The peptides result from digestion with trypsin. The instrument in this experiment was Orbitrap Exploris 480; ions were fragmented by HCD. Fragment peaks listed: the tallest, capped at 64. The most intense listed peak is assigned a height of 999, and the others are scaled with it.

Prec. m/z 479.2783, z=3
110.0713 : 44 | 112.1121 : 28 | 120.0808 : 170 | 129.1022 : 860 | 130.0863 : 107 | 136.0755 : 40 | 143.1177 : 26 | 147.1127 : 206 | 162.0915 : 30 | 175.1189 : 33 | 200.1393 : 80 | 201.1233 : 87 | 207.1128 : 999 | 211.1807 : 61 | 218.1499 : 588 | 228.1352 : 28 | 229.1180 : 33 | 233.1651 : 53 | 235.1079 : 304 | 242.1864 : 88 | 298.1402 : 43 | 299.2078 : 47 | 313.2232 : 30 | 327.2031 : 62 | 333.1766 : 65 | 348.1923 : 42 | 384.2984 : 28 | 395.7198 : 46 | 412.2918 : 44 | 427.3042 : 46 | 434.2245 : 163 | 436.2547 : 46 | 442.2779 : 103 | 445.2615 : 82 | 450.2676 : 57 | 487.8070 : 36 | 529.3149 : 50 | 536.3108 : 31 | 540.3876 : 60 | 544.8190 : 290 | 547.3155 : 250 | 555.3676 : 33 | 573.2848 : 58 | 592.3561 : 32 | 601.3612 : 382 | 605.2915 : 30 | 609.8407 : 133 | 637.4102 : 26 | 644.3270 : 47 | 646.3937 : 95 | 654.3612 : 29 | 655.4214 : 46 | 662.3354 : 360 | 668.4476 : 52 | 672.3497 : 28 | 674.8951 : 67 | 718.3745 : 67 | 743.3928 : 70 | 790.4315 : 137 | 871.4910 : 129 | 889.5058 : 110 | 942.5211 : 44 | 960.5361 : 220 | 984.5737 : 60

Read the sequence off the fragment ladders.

The neutral mass is 1434.813 Da for the 3+ precursor at m/z 479.2783.

y ladder, read from the C-terminal end, beginning with water plus a proton (19.018):
y1 147.1127: +128.0949 = K
y2 218.1499: +71.0372 = A
y3 333.1766: +115.0267 = D
y4 434.2245: +101.0479 = T
y6 662.3354: +228.1109 = possibly D + L/I, or E + V, or M + P (order not shown)
y7 790.4315: +128.0961 = K
y9 960.5361: +170.1046 = possibly A + V, or G + L/I (order not shown)
From the last y ion up to MH+: 475.28 = a gap (residues unknown)

Take a proton (1.007) as the start and read the b series from the N-terminus:
b2 235.1079: +234.1006 = possibly A + Y, or F + S, or H + P (order not shown)
b3 348.1923: +113.0844 = L/I
b? 646.3937: +298.2014 = a gap (residues unknown)
b? 889.5058: +243.1121 = possibly D + K, or G + W (order not shown)

Joining the ladders at b 348.1923 and y 960.5361: 128.10 = K
Joining the ladders at b 889.5058 and y 662.3354: 115.01 = D
Joining the ladders at b 889.5058 and y 434.2245: 113.10 = L/I

Result: (234.1006 Da)LK(170.1046 Da)KDLTDAK, incomplete where a mass is shown. Any L could be I.

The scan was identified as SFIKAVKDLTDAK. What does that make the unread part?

The gap of 234.1006 is SF, calculated 234.100.
The gap of 170.1046 is AV, calculated 170.106.
Peptide mass: 1434.808 Da (calculated).

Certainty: firm
Peak identities: 120.0808 [F immonium]; 129.1022 [y1-H2O]; 130.0863 [y1-NH3]; 147.1127 [y1]; 200.1393 [y2-H2O]; 201.1233 [y2-NH3]; 207.1128 [a2]; 218.1499 [y2]; 229.1180 [int(DL)]; 235.1079 [b2]; 242.1864 [int(IK)]; 299.2078 [int(KAV)]; 313.2232 [int(IKA)]; 333.1766 [y3]; 348.1923 [b3]; 395.7198 [y7^2]; 412.2918 [int(IKAV)]; 427.3042 [int(KAVK)]; 434.2245 [y4]; 436.2547 [b8-H2O^2]; 445.2615 [b8^2]; 450.2676 [y12^3]; 529.3149 [b5-H2O]; 536.3108 [y10-NH3^2]; 544.8190 [y10^2]; 592.3561 [y11-H2O^2]; 601.3612 [y11^2]; 609.8407 [b11^2]; 644.3270 [y6-H2O]; 646.3937 [b6]; 662.3354 [y6]; 674.8951 [y12^2]; 790.4315 [y7]; 889.5058 [b8]; 942.5211 [y9-H2O]; 960.5361 [y9]